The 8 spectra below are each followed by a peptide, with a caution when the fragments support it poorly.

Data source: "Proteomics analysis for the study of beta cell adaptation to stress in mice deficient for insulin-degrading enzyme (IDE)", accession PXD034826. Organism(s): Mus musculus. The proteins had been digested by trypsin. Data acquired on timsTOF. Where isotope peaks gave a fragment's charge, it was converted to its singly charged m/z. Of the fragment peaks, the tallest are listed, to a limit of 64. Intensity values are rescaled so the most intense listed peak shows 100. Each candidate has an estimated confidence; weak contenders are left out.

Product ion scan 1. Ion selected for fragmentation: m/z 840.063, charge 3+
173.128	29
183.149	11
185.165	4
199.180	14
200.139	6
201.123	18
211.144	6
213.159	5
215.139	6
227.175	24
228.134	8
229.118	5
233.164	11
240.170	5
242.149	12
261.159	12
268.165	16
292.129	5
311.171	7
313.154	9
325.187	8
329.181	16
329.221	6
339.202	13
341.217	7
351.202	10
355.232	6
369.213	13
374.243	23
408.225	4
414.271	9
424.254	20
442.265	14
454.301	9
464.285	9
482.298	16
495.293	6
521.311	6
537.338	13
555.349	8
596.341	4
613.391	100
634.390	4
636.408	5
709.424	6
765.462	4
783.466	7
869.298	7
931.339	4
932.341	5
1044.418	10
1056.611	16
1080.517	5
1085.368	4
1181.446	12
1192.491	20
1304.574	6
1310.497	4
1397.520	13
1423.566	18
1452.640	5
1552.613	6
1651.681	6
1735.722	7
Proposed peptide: TVAGIIVEPIQSEGGDNHASDDFF [probable, 90%]
Monoisotopic mass: 2517.1660 Da | Protein match: 4-aminobutyrate aminotransferase, mitochondrial (Abat, P61922) | Protein positions: 286-309
Interpreted peaks:
173.128	29	a2+
183.149	11	?
185.165	4	?
199.180	14	?
200.139	6	?
201.123	18	b2+
211.144	6	?
213.159	5	?
215.139	6	?
227.175	24	?
228.134	8	int. VAG
229.118	5	?
233.164	11	?
240.170	5	?
242.149	12	int. AGI
261.159	12	?
268.165	16	?
292.129	5	?
311.171	7	b4-H2O+
313.154	9	y2+
325.187	8	?
329.181	16	b4+
329.221	6	?
339.202	13	int. PIQ
341.217	7	int. VAGI
351.202	10	?
355.232	6	int. AGII
369.213	13	?
374.243	23	?
408.225	4	?
414.271	9	a5+
424.254	20	b5-H2O+
442.265	14	b5+
454.301	9	?
464.285	9	?
482.298	16	?
495.293	6	?
521.311	6	?
537.338	13	b6-H2O+
555.349	8	b6+
596.341	4	?
613.391	100	?
634.390	4	?
636.408	5	b7-H2O+
709.424	6	?
765.462	4	?
783.466	7	b8+
869.298	7	?
931.339	4	?
932.341	5	?
1044.418	10	?
1056.611	16	?
1080.517	5	?
1085.368	4	?
1181.446	12	y11+
1192.491	20	?
1304.574	6	?
1310.497	4	y12+
1397.520	13	y13+
1423.566	18	?
1452.640	5	?
1552.613	6	?
1651.681	6	?
1735.722	7	y16+

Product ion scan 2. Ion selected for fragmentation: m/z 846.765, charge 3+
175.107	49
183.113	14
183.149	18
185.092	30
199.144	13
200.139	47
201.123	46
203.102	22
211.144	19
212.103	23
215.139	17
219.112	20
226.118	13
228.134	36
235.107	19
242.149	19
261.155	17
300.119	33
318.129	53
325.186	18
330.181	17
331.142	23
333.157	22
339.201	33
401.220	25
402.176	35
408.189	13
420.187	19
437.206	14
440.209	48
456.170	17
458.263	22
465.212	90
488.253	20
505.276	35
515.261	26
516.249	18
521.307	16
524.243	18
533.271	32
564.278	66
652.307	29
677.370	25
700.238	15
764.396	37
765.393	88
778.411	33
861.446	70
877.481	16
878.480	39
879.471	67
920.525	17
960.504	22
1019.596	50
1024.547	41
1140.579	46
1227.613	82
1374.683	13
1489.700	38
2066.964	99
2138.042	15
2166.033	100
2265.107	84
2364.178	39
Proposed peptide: KGPAPLNLEVPAYEFTSDDVVVVG with a sodium ion in place of a proton (+21.982 Da); the site is not settled [uncertain, 40%]
Interpreted peaks:
175.107	49	y2+
183.113	14	?
183.149	18	?
185.092	30	?
199.144	13	?
200.139	47	?
201.123	46	?
203.102	22	?
211.144	19	?
212.103	23	?
215.139	17	?
219.112	20	?
226.118	13	?
228.134	36	?
235.107	19	?
242.149	19	?
261.155	17	?
300.119	33	?
318.129	53	?
325.186	18	?
330.181	17	?
331.142	23	?
333.157	22	?
339.201	33	?
401.220	25	?
402.176	35	?
408.189	13	?
420.187	19	?
437.206	14	?
440.209	48	?
456.170	17	?
458.263	22	?
465.212	90	?
488.253	20	?
505.276	35	?
515.261	26	?
516.249	18	?
521.307	16	?
524.243	18	?
533.271	32	?
564.278	66	?
652.307	29	?
677.370	25	?
700.238	15	?
764.396	37	?
765.393	88	?
778.411	33	?
861.446	70	?
877.481	16	?
878.480	39	?
879.471	67	?
920.525	17	b9+
960.504	22	?
1019.596	50	b10+
1024.547	41	?
1140.579	46	?
1227.613	82	?
1374.683	13	?
1489.700	38	?
2066.964	99	b19+
2138.042	15	a20+
2166.033	100	b20+
2265.107	84	b21+
2364.178	39	b22+

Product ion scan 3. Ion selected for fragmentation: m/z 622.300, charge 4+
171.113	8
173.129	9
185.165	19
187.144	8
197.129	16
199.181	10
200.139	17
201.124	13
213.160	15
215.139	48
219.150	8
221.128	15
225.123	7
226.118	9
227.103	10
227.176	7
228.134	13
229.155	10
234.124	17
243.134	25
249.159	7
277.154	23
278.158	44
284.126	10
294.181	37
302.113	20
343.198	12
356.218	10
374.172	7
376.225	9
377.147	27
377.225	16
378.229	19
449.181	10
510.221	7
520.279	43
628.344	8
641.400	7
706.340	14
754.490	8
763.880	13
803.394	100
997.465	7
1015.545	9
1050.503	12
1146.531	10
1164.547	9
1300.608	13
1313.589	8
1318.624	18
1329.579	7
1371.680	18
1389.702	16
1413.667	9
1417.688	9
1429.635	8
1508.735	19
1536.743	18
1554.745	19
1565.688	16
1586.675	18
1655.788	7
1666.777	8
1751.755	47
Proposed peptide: ELLVIELSDNPGVHEPGEPEFK with a calcium ion in place of two protons (+37.947 Da) (unlocalised) [probable, 90%]
Protein match: Carboxypeptidase E (Cpe, Q00493) | Protein positions: 87-108
Interpreted peaks:
171.113	8	?
173.129	9	int. LS-CO
185.165	19	int. LV-CO
187.144	8	?
197.129	16	?
199.181	10	int. LL-CO
200.139	17	?
201.124	13	int. LS
213.160	15	int. LV
215.139	48	a2+
219.150	8	?
221.128	15	?
225.123	7	b2-H2O+
226.118	9	?
227.103	10	int. EP
227.176	7	int. LL
228.134	13	?
229.155	10	?
234.124	17	?
243.134	25	b2+
249.159	7	?
277.154	23	y2-NH3+
278.158	44	?
284.126	10	int. EPG
294.181	37	y2+
302.113	20	?
343.198	12	?
356.218	10	b3+
374.172	7	int. PEF
376.225	9	?
377.147	27	?
377.225	16	?
378.229	19	?
449.181	10	?
510.221	7	int. PGEPE
520.279	43	y4+
628.344	8	?
641.400	7	?
706.340	14	y6+
754.490	8	?
763.880	13	?
803.394	100	y7+
997.465	7	?
1015.545	9	?
1050.503	12	b9+
1146.531	10	b10-H2O+
1164.547	9	b10+
1300.608	13	b12-H2O+
1313.589	8	?
1318.624	18	b12+
1329.579	7	?
1371.680	18	?
1389.702	16	a13+
1413.667	9	?
1417.688	9	b13+
1429.635	8	?
1508.735	19	?
1536.743	18	b14-H2O+
1554.745	19	b14+
1565.688	16	?
1586.675	18	?
1655.788	7	?
1666.777	8	b15-NH3+
1751.755	47	?

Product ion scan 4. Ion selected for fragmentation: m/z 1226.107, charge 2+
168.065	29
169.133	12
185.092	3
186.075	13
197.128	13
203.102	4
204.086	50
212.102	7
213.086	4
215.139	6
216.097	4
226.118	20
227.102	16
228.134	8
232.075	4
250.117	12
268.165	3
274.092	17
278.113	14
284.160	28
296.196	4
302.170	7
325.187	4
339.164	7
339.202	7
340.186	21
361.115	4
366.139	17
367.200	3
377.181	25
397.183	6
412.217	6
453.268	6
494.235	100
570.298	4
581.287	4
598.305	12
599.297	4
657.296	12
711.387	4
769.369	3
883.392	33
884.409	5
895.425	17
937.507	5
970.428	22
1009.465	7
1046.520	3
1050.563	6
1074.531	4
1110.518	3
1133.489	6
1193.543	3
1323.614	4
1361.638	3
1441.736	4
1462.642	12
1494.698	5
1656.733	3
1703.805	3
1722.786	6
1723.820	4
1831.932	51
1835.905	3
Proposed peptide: STLINSLFLTDLYSPEYPGPSH [probable, 90%]
Monoisotopic mass: 2450.2006 Da | Protein match: Septin-7 (Septin7, O55131) | Protein positions: 63-84
Interpreted peaks:
168.065	29	?
169.133	12	?
185.092	3	?
186.075	13	?
197.128	13	?
203.102	4	?
204.086	50	?
212.102	7	?
213.086	4	?
215.139	6	?
216.097	4	?
226.118	20	?
227.102	16	?
228.134	8	?
232.075	4	?
250.117	12	?
268.165	3	?
274.092	17	?
278.113	14	?
284.160	28	b3-H2O+
296.196	4	?
302.170	7	b3+
325.187	4	?
339.164	7	int. PGPS
339.202	7	?
340.186	21	?
361.115	4	?
366.139	17	?
367.200	3	?
377.181	25	?
397.183	6	y4+
412.217	6	?
453.268	6	?
494.235	100	y5+
570.298	4	?
581.287	4	?
598.305	12	?
599.297	4	b6-NH3+
657.296	12	y6+
711.387	4	?
769.369	3	?
883.392	33	y8+
884.409	5	?
895.425	17	?
937.507	5	?
970.428	22	y9+
1009.465	7	?
1046.520	3	?
1050.563	6	?
1074.531	4	?
1110.518	3	?
1133.489	6	y10+
1193.543	3	?
1323.614	4	?
1361.638	3	?
1441.736	4	?
1462.642	12	y13+
1494.698	5	?
1656.733	3	?
1703.805	3	?
1722.786	6	y15+
1723.820	4	?
1831.932	51	?
1835.905	3	?

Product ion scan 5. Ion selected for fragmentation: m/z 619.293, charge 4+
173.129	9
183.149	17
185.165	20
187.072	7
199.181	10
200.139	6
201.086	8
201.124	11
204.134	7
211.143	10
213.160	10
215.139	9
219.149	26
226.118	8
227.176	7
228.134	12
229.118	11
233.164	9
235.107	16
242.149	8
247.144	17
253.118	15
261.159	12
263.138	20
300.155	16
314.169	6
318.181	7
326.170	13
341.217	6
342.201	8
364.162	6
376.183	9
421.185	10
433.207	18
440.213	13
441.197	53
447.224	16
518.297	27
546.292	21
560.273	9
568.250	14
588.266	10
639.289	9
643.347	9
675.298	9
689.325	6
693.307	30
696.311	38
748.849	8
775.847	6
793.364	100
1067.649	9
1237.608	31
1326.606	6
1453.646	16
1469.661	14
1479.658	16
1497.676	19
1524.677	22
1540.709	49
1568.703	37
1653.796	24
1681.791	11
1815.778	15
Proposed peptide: VLDALFPC[Carbamidomethyl]VQGGTTAIPGAFGC[Carbamidomethyl]GK with a calcium ion in place of two protons (+37.947 Da) (unlocalised) [uncertain, 40%]
Interpreted peaks:
173.129	9	?
183.149	17	?
185.165	20	a2+
187.072	7	?
199.181	10	?
200.139	6	?
201.086	8	?
201.124	11	?
204.134	7	y2+
211.143	10	?
213.160	10	b2+
215.139	9	?
219.149	26	?
226.118	8	int. PGA
227.176	7	?
228.134	12	?
229.118	11	?
233.164	9	?
235.107	16	?
242.149	8	?
247.144	17	?
253.118	15	?
261.159	12	?
263.138	20	?
300.155	16	?
314.169	6	?
318.181	7	?
326.170	13	?
341.217	6	?
342.201	8	?
364.162	6	y3+
376.183	9	?
421.185	10	y4+
433.207	18	?
440.213	13	?
441.197	53	?
447.224	16	?
518.297	27	?
546.292	21	?
560.273	9	?
568.250	14	y5+
588.266	10	?
639.289	9	y6+
643.347	9	?
675.298	9	?
689.325	6	?
693.307	30	?
696.311	38	y7+
748.849	8	?
775.847	6	?
793.364	100	y8+
1067.649	9	?
1237.608	31	?
1326.606	6	?
1453.646	16	?
1469.661	14	?
1479.658	16	b14-H2O+
1497.676	19	b14+
1524.677	22	?
1540.709	49	a15+
1568.703	37	b15+
1653.796	24	a16+
1681.791	11	b16+
1815.778	15	?

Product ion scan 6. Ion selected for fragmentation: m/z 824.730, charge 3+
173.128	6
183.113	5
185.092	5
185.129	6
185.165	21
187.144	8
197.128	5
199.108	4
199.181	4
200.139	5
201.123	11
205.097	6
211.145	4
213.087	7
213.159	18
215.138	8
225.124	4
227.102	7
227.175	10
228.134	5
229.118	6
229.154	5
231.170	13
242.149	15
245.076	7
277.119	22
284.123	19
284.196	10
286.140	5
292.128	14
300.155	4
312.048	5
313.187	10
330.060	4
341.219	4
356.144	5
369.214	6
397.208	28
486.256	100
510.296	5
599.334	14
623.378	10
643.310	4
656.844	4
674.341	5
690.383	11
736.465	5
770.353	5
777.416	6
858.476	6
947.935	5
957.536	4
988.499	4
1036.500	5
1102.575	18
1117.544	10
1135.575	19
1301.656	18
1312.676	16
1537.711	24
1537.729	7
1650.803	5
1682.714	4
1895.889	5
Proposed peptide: VLAAQETHEGVTEDGIEDAFEVL [probable, 90%]
Monoisotopic mass: 2471.1704 Da | Protein match: Coatomer subunit beta' (Copb2, O55029) | Protein positions: 495-517
Interpreted peaks:
173.128	6	?
183.113	5	?
185.092	5	?
185.129	6	?
185.165	21	a2+
187.144	8	?
197.128	5	?
199.108	4	?
199.181	4	?
200.139	5	?
201.123	11	?
205.097	6	?
211.145	4	?
213.087	7	?
213.159	18	b2+
215.138	8	?
225.124	4	?
227.102	7	?
227.175	10	?
228.134	5	?
229.118	6	?
229.154	5	?
231.170	13	y2+
242.149	15	?
245.076	7	?
277.119	22	?
284.123	19	?
284.196	10	b3+
286.140	5	int. EGV
292.128	14	?
300.155	4	int. GIE
312.048	5	?
313.187	10	?
330.060	4	?
341.219	4	?
356.144	5	?
369.214	6	?
397.208	28	?
486.256	100	?
510.296	5	?
599.334	14	?
623.378	10	?
643.310	4	?
656.844	4	?
674.341	5	?
690.383	11	?
736.465	5	?
770.353	5	?
777.416	6	?
858.476	6	?
947.935	5	b18++
957.536	4	?
988.499	4	?
1036.500	5	b10+
1102.575	18	?
1117.544	10	?
1135.575	19	b11+
1301.656	18	?
1312.676	16	?
1537.711	24	b15+
1537.729	7	?
1650.803	5	b16+
1682.714	4	?
1895.889	5	?

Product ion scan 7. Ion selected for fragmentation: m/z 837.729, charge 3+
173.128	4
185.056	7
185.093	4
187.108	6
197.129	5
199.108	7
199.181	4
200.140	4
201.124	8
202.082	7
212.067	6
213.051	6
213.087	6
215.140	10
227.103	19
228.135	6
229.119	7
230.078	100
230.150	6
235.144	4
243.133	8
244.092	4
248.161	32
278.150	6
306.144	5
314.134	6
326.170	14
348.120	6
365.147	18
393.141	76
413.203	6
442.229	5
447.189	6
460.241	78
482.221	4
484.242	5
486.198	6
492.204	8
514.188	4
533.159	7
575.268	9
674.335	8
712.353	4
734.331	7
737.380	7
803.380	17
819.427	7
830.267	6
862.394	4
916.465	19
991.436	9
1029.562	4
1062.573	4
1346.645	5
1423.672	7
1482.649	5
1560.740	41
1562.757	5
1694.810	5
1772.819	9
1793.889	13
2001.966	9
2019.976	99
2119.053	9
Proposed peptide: DNYVPEVSALDQEIIEVDPDTK and a sodium ion in place of a proton (+21.982 Da), position not fixed by the fragments [probable, 90%]
Protein match: Small ribosomal subunit protein eS17 (Rps17, P63276) | Protein positions: 82-103
Interpreted peaks:
173.128	4	?
185.056	7	?
185.093	4	int. DP-CO
187.108	6	int. VS
197.129	5	int. VP
199.108	7	int. PE-CO
199.181	4	?
200.140	4	?
201.124	8	int. EV-CO
202.082	7	a2+
212.067	6	b2-H2O+
213.051	6	b2-NH3+
213.087	6	int. DP
215.140	10	int. IE-CO
227.103	19	int. PE
228.135	6	?
229.119	7	int. EV
230.078	100	b2+
230.150	6	y2-H2O+
235.144	4	?
243.133	8	int. IE
244.092	4	int. DQ
248.161	32	y2+
278.150	6	?
306.144	5	?
314.134	6	int. PDT
326.170	14	int. VPE
348.120	6	?
365.147	18	a3+
393.141	76	b3+
413.203	6	int. PEVS
442.229	5	y4-H2O+
447.189	6	?
460.241	78	y4+
482.221	4	?
484.242	5	int. PEVSA
486.198	6	?
492.204	8	b4+
514.188	4	?
533.159	7	?
575.268	9	y5+
674.335	8	y6+
712.353	4	?
734.331	7	?
737.380	7	?
803.380	17	y7+
819.427	7	?
830.267	6	?
862.394	4	?
916.465	19	y8+
991.436	9	?
1029.562	4	?
1062.573	4	?
1346.645	5	?
1423.672	7	y12+
1482.649	5	b13+
1560.740	41	?
1562.757	5	?
1694.810	5	y15+
1772.819	9	?
1793.889	13	y16+
2001.966	9	y18-H2O+
2019.976	99	y18+
2119.053	9	y19+

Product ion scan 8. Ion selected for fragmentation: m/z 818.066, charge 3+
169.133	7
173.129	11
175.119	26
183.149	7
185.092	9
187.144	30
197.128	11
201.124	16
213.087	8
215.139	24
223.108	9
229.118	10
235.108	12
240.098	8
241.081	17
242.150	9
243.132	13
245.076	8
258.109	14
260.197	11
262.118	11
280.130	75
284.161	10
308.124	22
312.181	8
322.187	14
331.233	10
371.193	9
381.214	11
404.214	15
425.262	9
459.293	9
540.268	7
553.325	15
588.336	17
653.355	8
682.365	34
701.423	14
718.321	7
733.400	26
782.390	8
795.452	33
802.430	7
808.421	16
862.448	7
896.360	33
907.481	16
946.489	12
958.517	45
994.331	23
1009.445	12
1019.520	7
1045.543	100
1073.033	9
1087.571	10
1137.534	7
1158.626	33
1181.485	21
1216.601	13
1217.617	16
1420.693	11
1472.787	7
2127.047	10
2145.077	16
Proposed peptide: [Carbamidomethyl]-SYWEDNKNSLISYLEQIHR [favoured, 70%]
Interpreted peaks:
169.133	7	?
173.129	11	int. SL-CO
175.119	26	y1+
183.149	7	?
185.092	9	?
187.144	30	?
197.128	11	?
201.124	16	int. SL
213.087	8	?
215.139	24	int. LE-CO
223.108	9	?
229.118	10	?
235.108	12	?
240.098	8	int. EQ-H2O
241.081	17	?
242.150	9	int. QI
243.132	13	int. LE
245.076	8	int. ED
258.109	14	int. EQ
260.197	11	?
262.118	11	?
280.130	75	a2+
284.161	10	?
308.124	22	b2+
312.181	8	y2+
322.187	14	?
331.233	10	?
371.193	9	int. LEQ
381.214	11	?
404.214	15	?
425.262	9	y3+
459.293	9	?
540.268	7	?
553.325	15	y4+
588.336	17	?
653.355	8	?
682.365	34	y5+
701.423	14	?
718.321	7	?
733.400	26	?
782.390	8	?
795.452	33	y6+
802.430	7	?
808.421	16	?
862.448	7	?
896.360	33	?
907.481	16	?
946.489	12	?
958.517	45	y7+
994.331	23	?
1009.445	12	?
1019.520	7	?
1045.543	100	y8+
1073.033	9	y17++
1087.571	10	?
1137.534	7	?
1158.626	33	y9+
1181.485	21	b9+
1216.601	13	?
1217.617	16	?
1420.693	11	?
1472.787	7	y12+
2127.047	10	y17-H2O+
2145.077	16	y17+